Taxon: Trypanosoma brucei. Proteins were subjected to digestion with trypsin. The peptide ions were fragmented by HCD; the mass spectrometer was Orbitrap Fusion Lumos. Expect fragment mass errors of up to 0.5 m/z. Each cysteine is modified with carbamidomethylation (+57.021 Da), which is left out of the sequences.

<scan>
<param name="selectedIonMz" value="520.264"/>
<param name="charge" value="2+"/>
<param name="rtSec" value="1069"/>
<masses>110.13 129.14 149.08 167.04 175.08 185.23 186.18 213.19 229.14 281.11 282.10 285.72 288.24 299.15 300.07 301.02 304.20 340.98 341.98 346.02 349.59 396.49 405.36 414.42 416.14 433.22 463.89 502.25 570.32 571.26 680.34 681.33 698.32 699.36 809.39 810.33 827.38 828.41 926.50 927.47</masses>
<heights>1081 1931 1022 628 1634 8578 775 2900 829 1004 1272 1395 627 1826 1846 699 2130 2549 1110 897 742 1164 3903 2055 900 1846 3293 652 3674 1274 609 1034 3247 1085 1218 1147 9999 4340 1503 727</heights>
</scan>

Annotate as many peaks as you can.
m/z 110.13: immonium H
m/z 175.08: y1
m/z 185.23: a2
m/z 213.19: b2
m/z 285.72: y4 2+
m/z 304.20: y2
m/z 349.59: y5 2+
m/z 405.36: y6-H2O 2+
m/z 414.42: y6 2+
m/z 416.14: y3-NH3
m/z 433.22: y3
m/z 463.89: y7 2+
m/z 570.32: y4
m/z 571.26: y4 M+1
m/z 680.34: y5-H2O
m/z 681.33: y5-NH3
m/z 698.32: y5
m/z 699.36: y5 M+1
m/z 809.39: y6-H2O
m/z 827.38: y6
m/z 828.41: y6 M+1
m/z 926.50: y7
m/z 927.47: y7 M+1

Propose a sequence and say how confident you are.
LVEQHEER
Match confidence: 99%
Runners-up: -

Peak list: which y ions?
y1, y2, y3, y4, y5, y6 and y7.

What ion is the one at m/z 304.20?
m/z 304.20 is labelled y2, which refers to the last 2 residues (ER), charge 1+.